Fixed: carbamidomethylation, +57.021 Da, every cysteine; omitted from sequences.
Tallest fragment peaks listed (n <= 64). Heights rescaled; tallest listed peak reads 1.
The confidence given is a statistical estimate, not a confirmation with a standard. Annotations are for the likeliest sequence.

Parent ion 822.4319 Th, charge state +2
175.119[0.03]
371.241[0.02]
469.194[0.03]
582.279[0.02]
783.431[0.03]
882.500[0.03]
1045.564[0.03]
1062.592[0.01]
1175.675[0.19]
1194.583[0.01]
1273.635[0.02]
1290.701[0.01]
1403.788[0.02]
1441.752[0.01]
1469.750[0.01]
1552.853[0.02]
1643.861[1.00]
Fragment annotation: 175.119: y1 +R | 371.241: y3 +PV | 1062.592: y8 | 1175.675: y9 +L | 1290.701: y10 +D | 1403.788: y11 +L | 469.194: b4 | 582.279: b5 +L | 1273.635: b10 | 1469.750: b12 +PV | 783.431: y6-NH3 | 882.500: y7-NH3 | 1045.564: y8-NH3 | 1441.752: a12 | 1643.861: precursor
Call: [Gln->pyro-Glu]-QELDLYVCLRPVR
Posterior probability: 99%
Formula: C73H118N20O21S
Precursor mass error: -0.5 ppm
Matched intensity: 98%
Cleavages seen: 6 of 12
Stretches of unproven order: Q1-E2, Y6-R10, P11-V12

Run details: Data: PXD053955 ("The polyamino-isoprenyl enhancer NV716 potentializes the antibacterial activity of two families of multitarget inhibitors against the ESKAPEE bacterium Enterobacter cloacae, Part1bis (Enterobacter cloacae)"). The biological source of the sample is Enterobacter cloacae. The sample: strain: ATCC 23355; material: cell lysate; extract: streptavidin enrichment of click-labelled proteins. enzyme=trypsin. Spectra were acquired on Q Exactive Plus. Fragment m/z values are singly charged equivalents where a charge could be assigned, and as recorded otherwise.